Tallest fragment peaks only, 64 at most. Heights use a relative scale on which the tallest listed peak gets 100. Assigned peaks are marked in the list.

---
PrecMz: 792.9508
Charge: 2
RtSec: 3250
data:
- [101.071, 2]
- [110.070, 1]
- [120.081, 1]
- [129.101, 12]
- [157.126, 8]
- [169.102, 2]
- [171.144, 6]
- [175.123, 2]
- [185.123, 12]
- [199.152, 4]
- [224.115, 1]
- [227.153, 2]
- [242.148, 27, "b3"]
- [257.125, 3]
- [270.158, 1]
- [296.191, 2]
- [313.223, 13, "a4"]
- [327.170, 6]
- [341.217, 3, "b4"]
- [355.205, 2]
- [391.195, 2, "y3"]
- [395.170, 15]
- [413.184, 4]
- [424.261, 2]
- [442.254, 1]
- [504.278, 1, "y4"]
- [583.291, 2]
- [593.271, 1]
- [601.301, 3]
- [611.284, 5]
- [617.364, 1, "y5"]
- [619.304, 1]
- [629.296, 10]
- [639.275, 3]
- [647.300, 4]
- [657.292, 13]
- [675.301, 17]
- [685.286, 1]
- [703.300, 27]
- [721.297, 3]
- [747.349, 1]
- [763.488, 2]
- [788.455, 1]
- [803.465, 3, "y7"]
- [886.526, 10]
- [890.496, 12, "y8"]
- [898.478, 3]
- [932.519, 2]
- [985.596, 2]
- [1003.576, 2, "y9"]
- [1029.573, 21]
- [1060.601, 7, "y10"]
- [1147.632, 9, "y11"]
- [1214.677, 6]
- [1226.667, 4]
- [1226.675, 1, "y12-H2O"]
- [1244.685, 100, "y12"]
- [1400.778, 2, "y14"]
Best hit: ALGVPSGLSVSLISER
Assignment confidence: 99%
Mods: none
Precursor mass error: -0.8 ppm
Share of listed intensity explained: 44%
Order taken from the database: A1-L2, V10-S11, S14-R16

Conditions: Proteins were subjected to digestion with trypsin.